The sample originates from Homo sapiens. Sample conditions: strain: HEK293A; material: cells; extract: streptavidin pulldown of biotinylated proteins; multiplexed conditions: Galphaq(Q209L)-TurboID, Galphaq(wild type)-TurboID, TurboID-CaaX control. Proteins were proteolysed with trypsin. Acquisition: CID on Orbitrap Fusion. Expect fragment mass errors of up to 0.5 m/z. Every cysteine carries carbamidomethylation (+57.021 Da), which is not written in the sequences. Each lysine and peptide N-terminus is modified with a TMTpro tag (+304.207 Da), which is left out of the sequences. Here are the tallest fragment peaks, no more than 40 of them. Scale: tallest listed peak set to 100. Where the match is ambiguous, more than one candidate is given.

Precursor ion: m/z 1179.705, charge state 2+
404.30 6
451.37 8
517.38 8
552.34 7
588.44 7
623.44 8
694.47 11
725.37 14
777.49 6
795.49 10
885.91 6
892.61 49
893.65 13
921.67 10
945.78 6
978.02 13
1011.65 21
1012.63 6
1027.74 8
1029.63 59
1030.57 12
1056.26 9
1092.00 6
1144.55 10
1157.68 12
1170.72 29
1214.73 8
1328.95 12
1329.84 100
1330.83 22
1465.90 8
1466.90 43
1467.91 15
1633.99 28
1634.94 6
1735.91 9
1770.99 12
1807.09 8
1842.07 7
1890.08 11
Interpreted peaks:
- 404.30: b1
- 451.37: y1
- 517.38: b2
- 552.34: y2
- 588.44: b3
- 623.44: y3
- 694.47: y4
- 725.37: b4
- 777.49: y5-H2O
- 795.49: y5
- 885.91: y11++
- 892.61: y6
- 893.65: y6 isotope
- 921.67: y12++
- 945.78: b13-H2O++
- 978.02: y13++
- 1011.65: y7-H2O
- 1029.63: y7
- 1030.57: y7 isotope
- 1144.55: y8
- 1170.72: precursor-H2O++
- 1214.73: b6
- 1329.84: b7
- 1330.83: b7 isotope
- 1466.90: b8
- 1467.91: b8 isotope
- 1633.99: y10
- 1634.94: y10 isotope
- 1735.91: b11
- 1770.99: y11
- 1807.09: b12
- 1842.07: y12
- 1890.08: b13-H2O
Best candidate: VIAHGKDHPTAATK 99%
Modified residues: only the fixed ones | Monoisotopic mass: 2357.4001 Da | Protein: Pyruvate carboxylase, mitochondrial (PC, P11498) | Protein positions: 429-442 | Protein's organism: Homo sapiens | Measured neutral mass: 2357.395 Da | Order not fixed by the main ion series: G5-K6